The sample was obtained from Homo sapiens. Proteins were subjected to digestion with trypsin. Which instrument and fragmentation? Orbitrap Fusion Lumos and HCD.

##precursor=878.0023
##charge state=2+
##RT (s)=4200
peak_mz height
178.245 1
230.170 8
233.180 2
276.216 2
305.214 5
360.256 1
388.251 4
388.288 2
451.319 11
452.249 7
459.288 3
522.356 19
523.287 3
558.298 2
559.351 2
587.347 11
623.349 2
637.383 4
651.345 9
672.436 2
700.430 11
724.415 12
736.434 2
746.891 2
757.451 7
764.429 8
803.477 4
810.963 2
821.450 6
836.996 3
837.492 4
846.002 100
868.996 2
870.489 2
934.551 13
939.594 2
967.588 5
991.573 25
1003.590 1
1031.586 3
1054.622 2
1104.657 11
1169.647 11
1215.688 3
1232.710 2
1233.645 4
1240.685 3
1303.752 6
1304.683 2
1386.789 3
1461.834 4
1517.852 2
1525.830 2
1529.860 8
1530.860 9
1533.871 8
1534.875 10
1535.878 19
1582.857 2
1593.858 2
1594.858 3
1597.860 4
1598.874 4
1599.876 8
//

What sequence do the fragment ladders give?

The precursor's neutral mass is 1753.990 Da, given m/z 878.0023 and charge 2+.

y ions, from the C-terminus, starting at water plus a proton (19.018):
y1 451.319: +432.301 = K(+304.21)
y2 522.356: +71.037 = A
y3 637.383: +115.027 = D
y4 724.415: +87.032 = S
y5 837.492: +113.077 = L/I
y6 934.551: +97.059 = P
y7 991.573: +57.022 = G
y8 1104.657: +113.084 = L/I
y9 1232.710: +128.053 = Q
y10 1303.752: +71.042 = A
From: last y ion; to: whole peptide (MH+); difference: 451.25 = M(+15.99) with the terminal +304.21

b series, read from the N-terminus, beginning at a proton (1.007):
b1 452.249: +451.242 = M(+15.99) with the terminal +304.21
b2 523.287: +71.038 = A
b3 651.345: +128.058 = Q
b4 764.429: +113.084 = L/I
b5 821.450: +57.021 = G
b7 1031.586: +210.136 = perhaps L/I + P (order unknown)
b9 1233.645: +202.059 = perhaps A + M, or D + S (order unknown)
b10 1304.683: +71.038 = A
Last b ion to whole peptide (MH+, less water): 432.30 = K(+304.21)

(+304.21)-M(+15.99)AQLGPISDAK(+304.21) matches; calculated mass 1753.989 Da. These steps cannot tell L from I.

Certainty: secure
Marked peaks: 305.21 (tag ion) | 451.32 (y1) | 452.25 (b1) | 459.29 (b2-CH4SO) | 522.36 (y2) | 523.29 (b2) | 587.35 (b3-CH4SO) | 623.35 (a3) | 637.38 (y3) | 651.35 (b3) | 700.43 (b4-CH4SO) | 724.42 (y4) | 736.43 (a4) | 757.45 (b5-CH4SO) | 764.43 (b4) | 821.45 (b5) | 837.49 (y5) | 846.00 (parent-CH4SO++) | 869.00 (parent-H2O++) | 934.55 (y6) | 967.59 (b7-CH4SO) | 991.57 (y7) | 1003.59 (a7) | 1031.59 (b7) | 1054.62 (b8-CH4SO) | 1104.66 (y8) | 1169.65 (b9-CH4SO) | 1215.69 (y9-NH3) | 1232.71 (y9) | 1233.65 (b9) | 1240.69 (b10-CH4SO) | 1303.75 (y10) | 1304.68 (b10)